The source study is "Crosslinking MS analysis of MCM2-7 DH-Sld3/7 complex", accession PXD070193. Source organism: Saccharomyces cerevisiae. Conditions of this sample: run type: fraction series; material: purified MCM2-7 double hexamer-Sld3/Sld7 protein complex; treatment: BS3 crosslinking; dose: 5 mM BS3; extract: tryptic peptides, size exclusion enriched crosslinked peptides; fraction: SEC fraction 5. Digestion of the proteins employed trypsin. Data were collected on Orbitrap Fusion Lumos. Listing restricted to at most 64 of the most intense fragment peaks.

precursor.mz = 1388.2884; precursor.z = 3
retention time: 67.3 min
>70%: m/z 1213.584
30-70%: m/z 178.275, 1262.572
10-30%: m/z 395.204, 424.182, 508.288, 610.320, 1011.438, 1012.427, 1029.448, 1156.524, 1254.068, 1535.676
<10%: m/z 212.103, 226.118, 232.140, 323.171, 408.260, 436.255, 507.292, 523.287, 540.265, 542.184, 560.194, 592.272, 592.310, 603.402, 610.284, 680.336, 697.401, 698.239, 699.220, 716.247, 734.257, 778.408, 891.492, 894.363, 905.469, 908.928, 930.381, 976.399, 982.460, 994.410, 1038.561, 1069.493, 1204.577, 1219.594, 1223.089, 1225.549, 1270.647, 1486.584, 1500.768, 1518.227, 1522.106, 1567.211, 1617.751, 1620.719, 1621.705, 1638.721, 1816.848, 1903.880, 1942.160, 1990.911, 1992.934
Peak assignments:
- y(2), 232.140
- y(3), 395.204
- y(4), 508.288
- y(6), 680.336
- y(9), 982.460
- y(10), 1069.493
- y(11), 1156.524
- y(13), 1486.584
- y(23) 2+, 1262.572
- y(29) 2+, 1567.211
- b(5), 560.194
- b(7), 734.257
- b(9), 930.381
- b(10), 1029.448
- b(16), 1638.721
- y(12)-H3PO4, 1225.549
- y(14)-H3PO4, 1535.676
- y(17)-H3PO4, 1816.848
- y(17)-H3PO4 2+, 908.928
- y(18)-H3PO4, 1903.880
- y(19)-H3PO4, 1990.911
- y(23)-H3PO4 2+, 1213.584
- y(23)-NH3 2+, 1254.068
- y(29)-H3PO4 2+, 1518.227
- b(5)-H2O, 542.184
- b(7)-H2O, 716.247
- b(10)-H2O, 1011.438
- b(10)-NH3, 1012.427
- b(16)-H2O, 1620.719
- b(16)-NH3, 1621.705
- int. PN, 212.103
- int. PQ, 226.118
- int. PPQ, 323.171
- int. PNPD, 424.182
- int. PPQL, 436.255
- int. PVVPN, 507.292
- int. PPQLS, 523.287
- int. PALFY, 592.310
- int. PNPDSV, 610.284
- int. PPQLSS, 610.320
ID: EDNNSSSPVVPNPDSVPPQLSSPALFYS[+79.9663]SSSSQGDIYGR at M+1, fairly high
Modifications: phosphorylation on S28; Formula: C175H266N47O69P; Monoisotopic mass: 4160.8488 Da; Share of listed intensity explained: 75%; Backbone bonds with an ion: 13 of 38; Protein match: DNA replication licensing factor MCM4 (MCM4, P30665); Organism: Saccharomyces cerevisiae; Precursor neutral mass: 4161.843 Da (M+1 peak); Residues the ladder does not order: E1-S5, P8-V9, P11-V16, P17-F26, Y27-S28, S31-Q33, G34-D35, G38-R39